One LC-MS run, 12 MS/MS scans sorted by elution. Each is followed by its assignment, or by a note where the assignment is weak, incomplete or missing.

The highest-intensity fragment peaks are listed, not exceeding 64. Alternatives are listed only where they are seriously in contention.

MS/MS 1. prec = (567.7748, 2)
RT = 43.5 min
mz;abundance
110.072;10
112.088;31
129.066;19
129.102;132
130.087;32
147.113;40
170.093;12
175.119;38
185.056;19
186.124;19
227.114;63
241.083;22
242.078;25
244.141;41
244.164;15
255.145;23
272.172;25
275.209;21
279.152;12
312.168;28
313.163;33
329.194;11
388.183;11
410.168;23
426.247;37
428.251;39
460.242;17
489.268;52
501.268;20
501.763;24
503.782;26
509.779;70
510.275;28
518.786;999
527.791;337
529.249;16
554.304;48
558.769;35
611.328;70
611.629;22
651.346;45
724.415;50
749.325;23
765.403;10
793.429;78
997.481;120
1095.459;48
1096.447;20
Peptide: SRS[+79.9663]LGPGAGPR
Confidence: 0.99
Monoisotopic mass: 1133.5343 Da
Protein: Endonuclease III-like protein 1 (NTHL1, P78549)
Location: 12-22
Residues the ladder does not order: S1-R2, P6-A8
Fragment annotation: imm(R-NH3) (112.09), internal-GA (129.07), y1 (175.12), b2-NH3 (227.11), b2 (244.14), y2-NH3 (255.15), y2 (272.17), y3-NH3 (312.17), b3-H3PO4 (313.16), y3 (329.19), b4-H3PO4 (426.25), precursor-H3PO4^2 (518.79), y6 (554.30), precursor-H2O^2 (558.77), y7 (611.33), y8 (724.42), b9-H3PO4 (765.40), y9-H3PO4 (793.43)

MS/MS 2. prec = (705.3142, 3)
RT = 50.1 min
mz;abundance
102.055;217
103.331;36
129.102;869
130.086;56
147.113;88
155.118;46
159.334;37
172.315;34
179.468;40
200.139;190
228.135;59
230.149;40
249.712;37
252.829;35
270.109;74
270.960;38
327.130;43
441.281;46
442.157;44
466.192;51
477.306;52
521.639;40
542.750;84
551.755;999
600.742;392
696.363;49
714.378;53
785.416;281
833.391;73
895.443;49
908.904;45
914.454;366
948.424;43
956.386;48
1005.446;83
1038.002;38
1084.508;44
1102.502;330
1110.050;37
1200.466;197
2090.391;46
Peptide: AKAGLESGAEPGDGDS[+79.9663]DTTKK
Confidence: 0.80
Close rivals: AKAGLESGAEPGDGDSDT[+79.9663]TKK, 0.10; AKAGLESGAEPGDGDSDTT[+79.9663]KK, 0.05
Protein: H/ACA ribonucleoprotein complex subunit DKC1 (DKC1, O60832)
Location: 479-499
Fragment annotation (best match): imm(E) (102.06), y1-H2O (129.10), y1-NH3 (130.09), y1 (147.11), b2 (200.14), y4-H2O^2 (230.15), internal-PGD (270.11), internal-PGDG (327.13), b5 (441.28), internal-PGDGD (442.16), y8^2 (466.19), y4 (477.31), y11-H3PO4^2 (551.76), y11^2 (600.74), b8-H2O (696.36), b8 (714.38), b9 (785.42), y19-H3PO4^2 (908.90), b10 (914.45), y9-H3PO4 (948.42), y10-H3PO4 (1005.45), y11-H3PO4 (1102.50)

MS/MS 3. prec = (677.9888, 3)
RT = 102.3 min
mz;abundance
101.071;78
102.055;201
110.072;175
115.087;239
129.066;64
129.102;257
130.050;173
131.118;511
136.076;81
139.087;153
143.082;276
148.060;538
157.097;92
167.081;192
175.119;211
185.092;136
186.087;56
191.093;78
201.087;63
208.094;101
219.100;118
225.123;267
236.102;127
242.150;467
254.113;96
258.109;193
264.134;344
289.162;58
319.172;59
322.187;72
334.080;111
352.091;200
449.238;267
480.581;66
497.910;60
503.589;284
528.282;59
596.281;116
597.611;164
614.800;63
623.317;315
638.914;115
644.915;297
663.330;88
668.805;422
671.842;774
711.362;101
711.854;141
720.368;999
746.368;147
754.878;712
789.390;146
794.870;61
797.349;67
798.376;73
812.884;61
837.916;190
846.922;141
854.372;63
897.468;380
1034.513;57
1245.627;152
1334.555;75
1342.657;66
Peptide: IQPSS[+79.9663]PPPNHPNNHLFR
Confidence: 0.98
Monoisotopic mass: 2030.9476 Da
Protein: Serine/threonine-protein kinase SIK3 (SIK3, Q9Y2K2)
Location: 727-743
Residues the ladder does not order: I1-Q2, P3-S5, P8-H10, P11-L15
Fragment annotation: imm(Q) (101.07), imm(H) (110.07), internal-PS-CO (157.10), internal-PS-H2O (167.08), y1 (175.12), internal-PS (185.09), b2-NH3 (225.12), b2 (242.15), y2 (322.19), internal-PSS[+79.9663]-H2O (334.08), internal-PSS[+79.9663] (352.09), y7^2 (449.24), y15^3 (597.61), y10-NH3^2 (614.80), y10^2 (623.32), y11-NH3^2 (663.33), y11^2 (671.84), y12-NH3^2 (711.85), y12^2 (720.37), y13-H3PO4^2 (754.88), y15-H3PO4^2 (846.92), y7 (897.47), y10 (1245.63)

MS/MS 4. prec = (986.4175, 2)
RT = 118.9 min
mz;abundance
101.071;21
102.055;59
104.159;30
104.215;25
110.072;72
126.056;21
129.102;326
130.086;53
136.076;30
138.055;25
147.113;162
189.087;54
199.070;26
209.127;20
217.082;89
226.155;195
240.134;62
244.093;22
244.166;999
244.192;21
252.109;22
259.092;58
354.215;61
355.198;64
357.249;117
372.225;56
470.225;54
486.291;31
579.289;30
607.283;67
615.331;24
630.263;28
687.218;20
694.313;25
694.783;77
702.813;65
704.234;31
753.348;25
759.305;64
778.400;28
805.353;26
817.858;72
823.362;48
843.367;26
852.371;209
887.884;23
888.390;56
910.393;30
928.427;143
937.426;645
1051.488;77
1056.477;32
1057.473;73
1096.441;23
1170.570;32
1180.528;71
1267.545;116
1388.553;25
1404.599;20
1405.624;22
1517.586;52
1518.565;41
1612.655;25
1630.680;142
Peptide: VAS[+79.9663]ETHSEGSEYEELPK
Confidence: 0.95
Monoisotopic mass: 1970.8146 Da
Protein: Protein PRRC2B (PRRC2B, Q5JSZ5)
Location: 1130-1146
Residues the ladder does not order: V1-S3, G9-E11
Fragment annotation: imm(E) (102.06), imm(H) (110.07), y1-H2O (129.10), y1-NH3 (130.09), imm(Y) (136.08), y1 (147.11), internal-SE-CO (189.09), internal-SE-H2O (199.07), internal-SE (217.08), y2-H2O (226.16), b3-H3PO4 (240.13), y2 (244.17), internal-EE (259.09), y3 (357.25), b5-H3PO4 (470.23), y4 (486.29), b6-H3PO4 (607.28), y5 (615.33), b12-H3PO4^2 (630.26), b7-H3PO4 (694.31), b13-H3PO4^2 (694.78), y12^2 (702.81), y13^2 (753.35), b14-H3PO4^2 (759.31), y6 (778.40), y14^2 (817.86), b8-H3PO4 (823.36), y15-H3PO4^2 (852.37), y16-H3PO4^2 (887.88), precursor-H3PO4^2 (937.43), y9 (1051.49), b11-H3PO4 (1096.44), y10 (1180.53), y11 (1267.55), b13-H3PO4 (1388.55), b14-H3PO4 (1517.59), b15-H3PO4 (1630.68)

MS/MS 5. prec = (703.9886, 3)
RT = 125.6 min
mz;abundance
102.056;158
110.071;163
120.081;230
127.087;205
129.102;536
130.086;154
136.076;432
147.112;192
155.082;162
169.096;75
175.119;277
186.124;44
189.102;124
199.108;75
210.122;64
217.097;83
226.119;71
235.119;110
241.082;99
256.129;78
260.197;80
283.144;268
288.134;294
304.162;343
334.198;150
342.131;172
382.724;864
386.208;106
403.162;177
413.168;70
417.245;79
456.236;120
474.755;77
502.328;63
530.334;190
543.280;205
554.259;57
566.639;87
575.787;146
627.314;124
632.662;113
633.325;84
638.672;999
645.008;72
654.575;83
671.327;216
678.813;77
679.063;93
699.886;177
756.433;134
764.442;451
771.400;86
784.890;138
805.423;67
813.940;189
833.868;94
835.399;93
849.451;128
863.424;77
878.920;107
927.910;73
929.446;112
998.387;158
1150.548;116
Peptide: GPTSTSIDNIDGT[+79.9663]PVRDER
Confidence: 0.99
Monoisotopic mass: 2108.9376 Da
Protein: Regulation of nuclear pre-mRNA domain-containing protein 2 (RPRD2, Q5VT52)
Location: 711-729
Residues the ladder does not order: G1-P2, S4-T5, S6-T13, P14-D17
Fragment annotation: imm(E) (102.06), a2 (127.09), b2 (155.08), y1 (175.12), b3 (256.13), y2 (304.16), y6^2 (386.21), y8-H3PO4^2 (456.24), y11-H3PO4^2 (627.31), precursor-H3PO4^3 (671.33), y6 (771.40), y14-H3PO4^2 (784.89), y14^2 (833.87), y15-H3PO4^2 (835.40), y16-H3PO4^2 (878.92), y16^2 (927.91), y17-H3PO4^2 (929.45)

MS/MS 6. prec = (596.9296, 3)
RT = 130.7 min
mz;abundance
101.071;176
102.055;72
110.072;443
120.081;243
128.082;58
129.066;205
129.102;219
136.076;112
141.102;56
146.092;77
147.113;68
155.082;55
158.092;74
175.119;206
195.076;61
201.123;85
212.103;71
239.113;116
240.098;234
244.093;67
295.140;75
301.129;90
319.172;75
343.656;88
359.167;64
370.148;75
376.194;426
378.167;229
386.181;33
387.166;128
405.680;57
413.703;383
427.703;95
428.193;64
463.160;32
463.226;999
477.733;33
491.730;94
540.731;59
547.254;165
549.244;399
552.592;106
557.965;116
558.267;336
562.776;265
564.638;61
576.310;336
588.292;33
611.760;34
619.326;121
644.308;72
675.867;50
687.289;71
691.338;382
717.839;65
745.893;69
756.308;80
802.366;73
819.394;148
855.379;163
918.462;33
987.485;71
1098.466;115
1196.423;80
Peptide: QQFYHS[+79.9663]VQDLSGGSR
Confidence: 0.99
Monoisotopic mass: 1787.7628 Da
Protein: Serine/threonine-protein kinase A-Raf (ARAF, P10398)
Location: 152-166
Residues the ladder does not order: Q1-Y4, H5-S6, G13-S14
Fragment annotation: a1 (101.07), imm(H) (110.07), imm(F) (120.08), imm(Y) (136.08), y1-NH3 (158.09), y1 (175.12), internal-LS (201.12), b2-H2O (239.11), b2-NH3 (240.10), internal-QD (244.09), internal-YH (301.13), y3 (319.17), b5-H2O^2 (343.66), y4-NH3 (359.17), y4 (376.19), b3-H2O (386.18), b3-NH3 (387.17), y5 (463.23), b4-H2O (549.24), y11-H3PO4^2 (562.78), y6 (576.31), y11^2 (611.76), y12-H3PO4^2 (644.31), b5-NH3 (687.29), y7 (691.34), y13-H3PO4^2 (717.84), y8-NH3 (802.37), y8 (819.39), y9 (918.46), y10-H3PO4 (987.49)

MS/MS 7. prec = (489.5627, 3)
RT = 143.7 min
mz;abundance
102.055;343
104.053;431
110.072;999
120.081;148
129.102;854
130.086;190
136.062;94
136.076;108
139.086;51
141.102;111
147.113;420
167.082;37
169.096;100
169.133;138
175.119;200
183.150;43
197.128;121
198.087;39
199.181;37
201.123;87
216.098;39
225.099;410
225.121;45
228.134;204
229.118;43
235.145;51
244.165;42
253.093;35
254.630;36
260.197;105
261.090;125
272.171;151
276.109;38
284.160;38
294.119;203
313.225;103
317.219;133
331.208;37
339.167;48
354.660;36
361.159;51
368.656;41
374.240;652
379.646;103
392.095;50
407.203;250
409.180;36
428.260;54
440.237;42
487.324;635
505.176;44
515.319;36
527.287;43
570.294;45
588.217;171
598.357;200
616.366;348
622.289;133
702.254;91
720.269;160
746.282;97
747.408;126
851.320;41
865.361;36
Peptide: SHS[+79.9663]ITNMEIGGLK
Confidence: 0.98
Monoisotopic mass: 1465.6636 Da
Protein: Erbin (ERBIN, Q96RT1)
Location: 870-882
Residues the ladder does not order: S1-H2, T5-N6
Fragment annotation: imm(E) (102.06), imm(M) (104.05), imm(H) (110.07), y1-H2O (129.10), y1-NH3 (130.09), y1 (147.11), internal-TN-H2O (198.09), internal-TN (216.10), b2 (225.10), internal-IGG (228.13), y5^2 (244.17), b4^2 (253.09), b5-H3PO4^2 (254.63), y2 (260.20), internal-ME (261.09), b3-H3PO4 (294.12), y3 (317.22), y4 (374.24), b3 (392.10), b4-H3PO4 (407.20), y5 (487.32), b4 (505.18), b5-H2O (588.22), y6-H2O (598.36), y6 (616.37), b6-H3PO4 (622.29), b6-H2O (702.25), b6 (720.27), y7 (747.41), b7 (851.32)

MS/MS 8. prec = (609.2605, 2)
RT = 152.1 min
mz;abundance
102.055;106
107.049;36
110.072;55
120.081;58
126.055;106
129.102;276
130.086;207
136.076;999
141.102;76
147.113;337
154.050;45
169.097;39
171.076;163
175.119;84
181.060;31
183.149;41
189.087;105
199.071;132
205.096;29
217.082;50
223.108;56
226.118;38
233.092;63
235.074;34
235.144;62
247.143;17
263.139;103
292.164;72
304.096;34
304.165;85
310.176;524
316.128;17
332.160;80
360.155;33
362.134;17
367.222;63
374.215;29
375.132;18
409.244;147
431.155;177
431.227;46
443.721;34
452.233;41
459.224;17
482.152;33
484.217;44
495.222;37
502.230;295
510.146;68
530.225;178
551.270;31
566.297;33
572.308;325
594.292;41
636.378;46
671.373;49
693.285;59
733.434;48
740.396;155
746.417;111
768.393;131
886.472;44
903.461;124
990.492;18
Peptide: ESYS[+79.9663]VYVYK
Confidence: 0.99
Monoisotopic mass: 1216.5053 Da
Residues the ladder does not order: E1-S2, Y3-S4
Fragment annotation: a1 (102.06), y1-H2O (129.10), y1-NH3 (130.09), imm(Y) (136.08), y1 (147.11), a2 (189.09), b2-H2O (199.07), b2 (217.08), internal-VY-CO (235.14), internal-VY (263.14), y2-H2O (292.16), y2 (310.18), b3-H2O (362.13), y3 (409.24), y7-H3PO4^2 (452.23), y4 (572.31), y5 (671.37), y6-H3PO4 (740.40), y7-H3PO4 (903.46), y8-H3PO4 (990.49)

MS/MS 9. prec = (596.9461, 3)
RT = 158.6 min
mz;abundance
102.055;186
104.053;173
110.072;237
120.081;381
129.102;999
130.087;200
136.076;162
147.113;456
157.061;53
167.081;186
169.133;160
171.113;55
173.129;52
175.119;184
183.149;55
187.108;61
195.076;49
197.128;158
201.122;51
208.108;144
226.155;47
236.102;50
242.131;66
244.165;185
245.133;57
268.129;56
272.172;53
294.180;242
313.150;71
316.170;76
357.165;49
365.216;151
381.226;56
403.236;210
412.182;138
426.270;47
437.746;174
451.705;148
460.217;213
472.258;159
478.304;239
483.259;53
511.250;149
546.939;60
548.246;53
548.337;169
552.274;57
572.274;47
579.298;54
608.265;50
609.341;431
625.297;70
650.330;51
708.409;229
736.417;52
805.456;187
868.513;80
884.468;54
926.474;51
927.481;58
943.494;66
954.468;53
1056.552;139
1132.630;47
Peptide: EGKDVNSSS[+79.9663]PVMLAFK
Confidence: 0.85
Close rivals: EGKDVNS[+79.9663]SSPVMLAFK, 0.10; EGKDVNSS[+79.9663]SPVMLAFK, 0.05
Monoisotopic mass: 1787.8165 Da
Protein: Translin-associated protein X (TSNAX, Q99598)
Location: 25-40
Residues the ladder does not order: E1-S9
Fragment annotation (best match): a1 (102.06), imm(M) (104.05), imm(F) (120.08), y1-H2O (129.10), y1-NH3 (130.09), y1 (147.11), internal-PV-CO (169.13), internal-PV (197.13), internal-ML (245.13), y2 (294.18), b6-H2O^2 (313.15), internal-MLA (316.17), y3 (365.22), y7^2 (403.24), b4-H2O (412.18), y8-H3PO4^2 (437.75), y4 (478.30), b5-H2O (511.25), y5 (609.34), b6-H2O (625.30), y6 (708.41), y7 (805.46)

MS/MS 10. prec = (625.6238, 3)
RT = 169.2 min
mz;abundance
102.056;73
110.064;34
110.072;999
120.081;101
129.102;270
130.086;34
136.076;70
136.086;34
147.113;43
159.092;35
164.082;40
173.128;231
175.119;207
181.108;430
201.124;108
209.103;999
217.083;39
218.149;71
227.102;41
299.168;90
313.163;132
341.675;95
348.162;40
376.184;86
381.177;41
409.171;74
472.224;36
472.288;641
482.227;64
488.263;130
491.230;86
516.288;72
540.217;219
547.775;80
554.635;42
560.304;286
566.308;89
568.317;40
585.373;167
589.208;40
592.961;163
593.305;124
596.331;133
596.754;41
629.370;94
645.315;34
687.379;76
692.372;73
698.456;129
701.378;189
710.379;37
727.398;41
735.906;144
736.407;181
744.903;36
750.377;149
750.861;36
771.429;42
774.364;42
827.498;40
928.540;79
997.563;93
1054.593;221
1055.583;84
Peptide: HAPS[+79.9663]LHGS[+79.9663]TELLPLSR
Confidence: 0.95
Monoisotopic mass: 1873.8489 Da
Protein: Rab GTPase-binding effector protein 2 (RABEP2, Q9H5N1)
Location: 186-201
Residues the ladder does not order: H1-A2, P3-L5, H6-S8, P13-S15
Fragment annotation: imm(E) (102.06), imm(H) (110.07), internal-LS-CO (173.13), y1 (175.12), a2 (181.11), internal-LS (201.12), b2 (209.10), b6-H3PO4^2 (313.16), b7-H3PO4^2 (341.68), y4 (472.29), b5-H3PO4 (488.26), b10-H3PO4^2 (540.22), y5 (585.37), b10^2 (589.21), precursor-H3PO4^3 (592.96), y11-H3PO4^2 (596.33), y11^2 (645.32), y6 (698.46), y7 (827.50), y8 (928.54), y9-H3PO4 (997.56), y10-H3PO4 (1054.59)

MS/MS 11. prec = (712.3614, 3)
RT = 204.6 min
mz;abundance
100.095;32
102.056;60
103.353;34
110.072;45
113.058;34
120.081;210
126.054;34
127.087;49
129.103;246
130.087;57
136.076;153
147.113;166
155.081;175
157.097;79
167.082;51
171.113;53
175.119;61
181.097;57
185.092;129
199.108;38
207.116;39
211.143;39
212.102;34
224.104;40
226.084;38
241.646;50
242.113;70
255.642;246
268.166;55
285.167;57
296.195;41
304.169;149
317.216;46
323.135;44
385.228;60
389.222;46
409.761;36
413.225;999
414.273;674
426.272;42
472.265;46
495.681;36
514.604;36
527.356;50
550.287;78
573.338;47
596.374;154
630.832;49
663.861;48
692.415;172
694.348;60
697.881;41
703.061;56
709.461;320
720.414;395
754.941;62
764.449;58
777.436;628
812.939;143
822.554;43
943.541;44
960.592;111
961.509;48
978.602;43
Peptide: RQQPPLGPSS[+79.9663]SLLS[+79.9663]LPGLK
Confidence: 0.45
Close rivals: RQQPPLGPSSS[+79.9663]LLS[+79.9663]LPGLK, 0.35; RQQPPLGPS[+79.9663]SSLLS[+79.9663]LPGLK, 0.20
Protein: TBC1 domain family member 10B (TBC1D10B, Q4KMP7)
Location: 648-666
Fragment annotation (best match): internal-GP-CO (127.09), y1-H2O (129.10), y1-NH3 (130.09), y1 (147.11), internal-GP (155.08), internal-PS-CO (157.10), internal-PS-H2O (167.08), internal-LG (171.11), internal-PS (185.09), b3^2 (207.12), internal-PL (211.14), internal-GPS-H2O (224.10), internal-GPS (242.11), b4^2 (255.64), internal-PLG (268.17), b2 (285.17), b5^2 (304.17), y3 (317.22), a3 (385.23), b7^2 (389.22), b3 (413.23), y4 (414.27), y5 (527.36), y6-H3PO4 (596.37), y12-H3PO4^2 (630.83), a6 (692.42), y6 (694.35), y7-H3PO4 (709.46), b6 (720.41), b7 (777.44), y16-H3PO4^2 (812.94)

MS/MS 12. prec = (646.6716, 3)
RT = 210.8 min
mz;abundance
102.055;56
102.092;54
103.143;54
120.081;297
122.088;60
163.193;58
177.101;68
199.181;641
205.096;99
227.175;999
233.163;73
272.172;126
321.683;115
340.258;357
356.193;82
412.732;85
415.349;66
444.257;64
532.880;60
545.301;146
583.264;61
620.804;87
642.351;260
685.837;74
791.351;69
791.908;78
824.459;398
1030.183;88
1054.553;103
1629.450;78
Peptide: ILLLFGETELS[+79.9663]PTATPR
Confidence: 0.99
Monoisotopic mass: 1936.9911 Da
Protein: NFATC2-interacting protein (NFATC2IP, Q8NCF5)
Location: 304-320
Residues the ladder does not order: L4-S11, A14-T15, P16-R17
Fragment annotation: imm(E) (102.06), imm(F) (120.08), internal-FG-CO (177.10), a2 (199.18), internal-FG (205.10), b2 (227.18), y2 (272.17), y6^2 (321.68), b3 (340.26), y3-NH3 (356.19), y8-H3PO4^2 (412.73), y4 (444.26), y5 (545.30), y12-H3PO4^2 (620.80), y6 (642.35), y7-H2O (791.35), y8-H3PO4 (824.46), y10-H3PO4 (1054.55)

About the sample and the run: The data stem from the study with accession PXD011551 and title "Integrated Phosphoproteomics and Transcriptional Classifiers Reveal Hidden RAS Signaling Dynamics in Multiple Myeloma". Origin (species): Homo sapiens. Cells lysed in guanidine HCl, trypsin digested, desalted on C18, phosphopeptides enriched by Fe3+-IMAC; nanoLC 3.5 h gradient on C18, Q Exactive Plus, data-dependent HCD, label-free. The enzyme used for digestion was trypsin. Fragmentation by HCD; spectra measured on Q Exactive Plus.